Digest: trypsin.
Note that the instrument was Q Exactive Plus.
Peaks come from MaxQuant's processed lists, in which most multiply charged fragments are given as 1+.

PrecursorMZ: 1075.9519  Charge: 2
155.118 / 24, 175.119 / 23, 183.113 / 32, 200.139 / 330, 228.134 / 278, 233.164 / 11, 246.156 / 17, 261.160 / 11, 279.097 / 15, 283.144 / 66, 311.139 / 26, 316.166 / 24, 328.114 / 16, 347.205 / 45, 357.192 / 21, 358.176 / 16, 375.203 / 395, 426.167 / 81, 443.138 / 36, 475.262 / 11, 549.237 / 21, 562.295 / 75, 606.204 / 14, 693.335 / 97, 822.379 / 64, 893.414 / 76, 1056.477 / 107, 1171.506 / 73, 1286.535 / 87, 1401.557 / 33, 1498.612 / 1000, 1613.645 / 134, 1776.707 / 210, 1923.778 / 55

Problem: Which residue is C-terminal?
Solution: The residue is arginine (R).

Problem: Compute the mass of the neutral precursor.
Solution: M = (m/z − 1.00728) × 2 = 2149.889 Da.

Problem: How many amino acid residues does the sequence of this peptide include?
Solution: Its length is 18 residues.

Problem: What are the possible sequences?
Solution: {"NLFYDPDDDYAEMSQTAR": "99%"}

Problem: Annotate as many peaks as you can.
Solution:
y1 175.119
y2 246.156
y3 347.205
y4 475.262
y5 562.295
y6 693.335
y7 822.379
y8 893.414
y9 1056.477
y10 1171.506
y11 1286.535
y12 1401.557
y13 1498.612
y14 1613.645
y15 1776.707
y16 1923.778
b2 228.134
b3 375.203
b3-H2O 357.192
b3-NH3 358.176
a2 200.139
LF-CO internal 233.164
LF internal 261.160
YD internal 279.097
FY-CO internal 283.144
FY internal 311.139
DPD internal 328.114
FYD internal 426.167
DPDD internal 443.138
PDDDY internal 606.204

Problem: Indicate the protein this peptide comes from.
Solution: Glutamate--ammonia ligase (glnA2, A0A060HLL2), residues 294 to 311.

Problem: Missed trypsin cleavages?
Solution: No missed cleavages.

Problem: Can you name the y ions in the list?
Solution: y1, y2, y3, y4, y5, y6, y7, y8, y9, y10, y11, y12, y13, y14, y15 and y16.